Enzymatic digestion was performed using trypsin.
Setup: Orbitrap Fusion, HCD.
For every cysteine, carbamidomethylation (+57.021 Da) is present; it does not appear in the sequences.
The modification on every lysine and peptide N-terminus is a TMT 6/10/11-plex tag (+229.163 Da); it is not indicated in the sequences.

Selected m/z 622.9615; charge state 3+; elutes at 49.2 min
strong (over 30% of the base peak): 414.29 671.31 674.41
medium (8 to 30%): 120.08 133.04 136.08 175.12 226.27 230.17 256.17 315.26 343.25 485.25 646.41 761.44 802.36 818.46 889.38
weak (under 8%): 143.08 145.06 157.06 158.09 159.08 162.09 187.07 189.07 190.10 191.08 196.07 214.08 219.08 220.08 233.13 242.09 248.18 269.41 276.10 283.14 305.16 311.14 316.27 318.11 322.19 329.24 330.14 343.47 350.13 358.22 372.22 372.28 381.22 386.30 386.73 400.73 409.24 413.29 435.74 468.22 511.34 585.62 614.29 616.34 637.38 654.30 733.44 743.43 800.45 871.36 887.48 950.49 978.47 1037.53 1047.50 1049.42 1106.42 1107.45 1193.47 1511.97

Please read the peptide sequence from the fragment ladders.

Precursor m/z 622.9615, charge 3+, neutral mass 1865.863 Da.

We read the y series from the C-terminus, starting from water plus a proton (19.018):
y1 175.12: +156.10 = R
y2 322.19: +147.07 = F
y3 485.25: +163.06 = Y
y4 614.29: +129.04 = E
y5 671.31: +57.02 = G
y6 802.36: +131.05 = M
y7 889.38: +87.02 = S
y8 1049.42: +160.04 = C(+57.02)
y9 1106.42: +57.00 = G
y10 1193.47: +87.05 = S
Taking the last y ion from MH+ leaves 673.40 = a gap (residues unknown)

b ions: N-terminus first, starting mass one proton (1.007):
b1 343.25: +342.24 = L/I with the terminal +229.16
b2 414.29: +71.04 = A
b3 511.34: +97.05 = P
b4 674.41: +163.07 = Y
b5 761.44: +87.03 = S
b6 818.46: +57.02 = G

LAPYSGCSMGEYFR is the matched peptide, and its calculated mass is 1865.864 Da. The mass differences alone cannot distinguish L from I.

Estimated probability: 99%
Identified fragments: b2 = 414.29 | y5 = 671.31 | b4 = 674.41 | C(cam) immonium = 133.04 | y7 = 889.38 | y1 = 175.12 | b1 = 343.25 | Y immonium = 136.08 | tag ion = 230.17 | y6 = 802.36 | a4 = 646.41 | y3 = 485.25 | b6 = 818.46 | a1 = 315.26 | F immonium = 120.08 | b5 = 761.44 | y2-NH3 = 305.16 | b3 = 511.34 | a2 = 386.30 | y9 = 1106.42 | y8 = 1049.42 | internal GEY = 350.13 | y2 = 322.19 | internal SG = 145.06 | internal GE = 187.07 | internal YF-CO = 283.14 | y3-NH3 = 468.22 | y4 = 614.29 | y1-NH3 = 158.09 | y10 = 1193.47 | internal SM-CO = 191.08 | a5 = 733.44 | internal YF = 311.14 | b5-H2O = 743.43 | internal MGE = 318.11 | b8-H2O = 1047.50 | y7-H2O = 871.36 | internal SM = 219.08 | b6-H2O = 800.45 | internal SMG = 276.10 | internal MG = 189.07 | internal GE-CO = 159.08